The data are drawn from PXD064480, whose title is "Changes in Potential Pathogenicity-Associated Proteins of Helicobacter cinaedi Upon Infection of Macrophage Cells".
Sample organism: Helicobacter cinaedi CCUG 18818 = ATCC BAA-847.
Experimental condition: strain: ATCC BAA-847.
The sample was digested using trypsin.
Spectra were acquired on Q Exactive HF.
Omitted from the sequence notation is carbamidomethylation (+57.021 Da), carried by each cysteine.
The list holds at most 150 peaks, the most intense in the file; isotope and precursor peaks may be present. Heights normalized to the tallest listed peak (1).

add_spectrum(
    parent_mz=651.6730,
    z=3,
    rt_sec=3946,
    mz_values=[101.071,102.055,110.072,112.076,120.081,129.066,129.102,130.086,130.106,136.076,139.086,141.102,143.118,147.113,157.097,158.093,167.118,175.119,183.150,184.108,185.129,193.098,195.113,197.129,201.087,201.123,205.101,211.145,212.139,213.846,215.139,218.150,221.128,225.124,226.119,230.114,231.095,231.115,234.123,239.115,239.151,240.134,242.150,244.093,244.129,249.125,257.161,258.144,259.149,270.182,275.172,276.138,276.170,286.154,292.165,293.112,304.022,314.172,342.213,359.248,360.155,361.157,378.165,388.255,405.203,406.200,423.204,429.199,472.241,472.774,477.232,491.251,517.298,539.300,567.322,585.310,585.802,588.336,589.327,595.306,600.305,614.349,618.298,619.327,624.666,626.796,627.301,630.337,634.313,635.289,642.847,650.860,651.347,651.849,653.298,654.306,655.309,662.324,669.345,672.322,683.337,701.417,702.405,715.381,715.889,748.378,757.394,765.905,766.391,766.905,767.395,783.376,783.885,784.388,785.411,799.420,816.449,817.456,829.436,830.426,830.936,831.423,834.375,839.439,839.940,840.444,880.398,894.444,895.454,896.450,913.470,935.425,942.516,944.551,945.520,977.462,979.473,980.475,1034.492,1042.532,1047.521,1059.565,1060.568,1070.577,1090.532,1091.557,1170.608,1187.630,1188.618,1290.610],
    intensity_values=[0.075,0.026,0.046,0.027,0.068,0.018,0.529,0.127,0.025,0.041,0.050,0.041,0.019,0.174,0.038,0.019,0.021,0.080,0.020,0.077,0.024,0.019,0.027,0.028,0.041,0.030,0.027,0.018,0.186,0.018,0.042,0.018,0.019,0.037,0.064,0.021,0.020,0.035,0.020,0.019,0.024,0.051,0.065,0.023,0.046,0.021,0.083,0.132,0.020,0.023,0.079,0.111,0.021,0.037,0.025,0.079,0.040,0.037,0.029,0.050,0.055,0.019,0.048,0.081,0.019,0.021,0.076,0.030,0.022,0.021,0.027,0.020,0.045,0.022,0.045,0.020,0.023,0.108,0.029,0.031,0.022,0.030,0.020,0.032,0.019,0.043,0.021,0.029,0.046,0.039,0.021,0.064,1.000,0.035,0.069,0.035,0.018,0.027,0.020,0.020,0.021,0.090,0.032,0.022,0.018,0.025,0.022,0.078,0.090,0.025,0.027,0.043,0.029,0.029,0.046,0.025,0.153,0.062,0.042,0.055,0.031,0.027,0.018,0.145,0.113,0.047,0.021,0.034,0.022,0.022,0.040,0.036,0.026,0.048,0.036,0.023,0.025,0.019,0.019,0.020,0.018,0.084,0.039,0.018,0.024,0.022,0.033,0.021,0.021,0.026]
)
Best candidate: M(ox)KFTELQDKDIAELQK (99%)
Modifications: oxidation on M1; Precursor error: +2.4 ppm; Bond coverage: 14 of 15; Protein: Large ribosomal subunit protein uL29 (rpmC, A0AAI8QFQ2); Protein positions: 3-18; Taxon: Helicobacter cinaedi; Neutral mass: 1951.997 Da
Fragment annotation: {"147.113": "y1", "275.172": "y2", "388.255": "y3", "517.298": "y4", "588.336": "y5", "701.417": "y6", "816.449": "y7", "944.551": "y8", "472.774": "y8++", "1059.565": "y9", "1187.630": "y10", "715.381": "y12++", "765.905": "y13++", "839.439": "y14++", "276.138": "b2", "423.204": "b3", "653.298": "b5", "766.391": "b6", "894.444": "b7", "626.796": "b10++", "683.337": "b11++", "783.376": "b13++", "129.102": "y1-H2O", "130.086": "y1-NH3", "257.161": "y2-H2O", "258.144": "y2-NH3", "286.154": "y5-NH3++", "342.213": "y6-H2O++", "799.420": "y7-NH3", "1042.532": "y9-NH3", "1170.608": "y10-NH3", "585.310": "y10-H2O++", "585.802": "y10-NH3++", "757.394": "y13-NH3++", "830.426": "y14-H2O++", "212.139": "b2-CH4SO", "635.289": "b5-H2O", "748.378": "b6-H2O", "630.337": "precursor-CH4SO+++", "185.129": "internal IA", "201.087": "internal AE", "221.128": "internal FT-CO", "231.115": "internal FT-H2O", "242.150": "internal LQ", "244.093": "internal QD", "244.129": "internal DK", "249.125": "internal FT", "276.170": "internal KF", "314.172": "internal IAE", "360.155": "internal FTE-H2O", "378.165": "internal FTE", "429.199": "internal DIAE", "472.241": "internal TELQ", "491.251": "internal FTEL", "101.071": "Imm-Q", "102.055": "Imm-E", "120.081": "Imm-F", "130.106": "y1-H2O iso1", "259.149": "y2-NH3 iso1", "361.157": "internal FTE-H2O iso1", "627.301": "b10++ iso1", "654.306": "b5 iso1", "655.309": "b5 iso2", "715.889": "y12++ iso1", "767.395": "b6 iso1", "817.456": "y7 iso1", "839.940": "y14++ iso1", "840.444": "y14++ iso2", "895.454": "b7 iso1", "896.450": "b7 iso2", "1060.568": "y9 iso1"}